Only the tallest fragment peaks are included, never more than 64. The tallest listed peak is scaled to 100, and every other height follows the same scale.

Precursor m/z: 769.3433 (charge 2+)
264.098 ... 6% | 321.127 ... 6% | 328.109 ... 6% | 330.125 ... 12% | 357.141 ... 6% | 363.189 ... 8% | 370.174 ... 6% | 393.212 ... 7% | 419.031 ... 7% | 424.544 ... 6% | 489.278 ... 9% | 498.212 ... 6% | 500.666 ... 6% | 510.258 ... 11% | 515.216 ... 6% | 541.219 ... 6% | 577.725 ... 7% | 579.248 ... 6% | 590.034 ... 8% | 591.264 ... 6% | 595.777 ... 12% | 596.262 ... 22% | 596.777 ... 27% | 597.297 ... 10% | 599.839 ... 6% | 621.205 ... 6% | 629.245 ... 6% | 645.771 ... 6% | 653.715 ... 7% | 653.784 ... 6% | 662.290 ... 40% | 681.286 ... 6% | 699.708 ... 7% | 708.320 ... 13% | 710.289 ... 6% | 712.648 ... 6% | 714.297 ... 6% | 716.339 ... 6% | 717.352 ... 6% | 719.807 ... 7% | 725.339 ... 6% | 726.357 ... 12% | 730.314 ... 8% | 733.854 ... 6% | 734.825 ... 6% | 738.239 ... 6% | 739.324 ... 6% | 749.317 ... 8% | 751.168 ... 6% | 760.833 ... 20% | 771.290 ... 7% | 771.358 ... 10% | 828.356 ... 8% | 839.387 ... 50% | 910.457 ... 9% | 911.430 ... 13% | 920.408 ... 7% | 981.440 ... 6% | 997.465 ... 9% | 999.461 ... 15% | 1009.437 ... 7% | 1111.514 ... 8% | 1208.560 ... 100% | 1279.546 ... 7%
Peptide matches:
1. VDDPNSANQSFESK, probability 99%
Modifications: none | Precursor error: +1.8 ppm | Cleavages seen: 10 of 13 | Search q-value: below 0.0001 | Protein match: Protein BZZ1 (bzz1, Q09746) | Species: Schizosaccharomyces pombe | Precursor neutral mass: 1536.672 Da | Order taken from the database: S6-A7, E12-K14
Matched peaks:
330.125	b(3)
363.189	y(3)
370.174	internal PNSA
510.258	y(4)
541.219	b(5)
595.777	y(11)-H2O²⁺
596.262	y(11)-NH3²⁺
597.297	y(5)
653.784	y(12)-NH3²⁺
662.290	y(12)²⁺
681.286	b(7)-H2O
708.320	y(6)-NH3
719.807	y(13)²⁺
725.339	y(6)
760.833	prec-NH3²⁺
839.387	y(7)
997.465	y(9)
1111.514	y(10)
1208.560	y(11)

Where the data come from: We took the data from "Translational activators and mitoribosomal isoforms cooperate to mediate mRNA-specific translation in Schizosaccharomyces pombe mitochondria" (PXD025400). Species: Schizosaccharomyces pombe 927. The study identifies translational activators (Cbp7, Cbp8) and partners controlling Cytb and Cox1 synthesis in fission yeast mitochondria. cMyc-tagged Cbp7, Mrh5 and Ppr4 were immunoprecipitated from mitochondrial extracts, with an untagged wild type as control, and co-purifying proteins were identified by LC-MS/MS. Anti-cMyc immunoprecipitation from mitochondria (Mg2+), short SDS-PAGE migration, Coomassie staining, in-gel trypsin digestion; nanoElute C18 Aurora column 100 min gradient, timsTOF Pro PASEF DDA, m/z 100-1700. Experimental condition: material: mitochondria; extract: anti-cMyc immunoprecipitate. Enzymatic digestion was performed using trypsin. Acquisition was done on timsTOF Pro.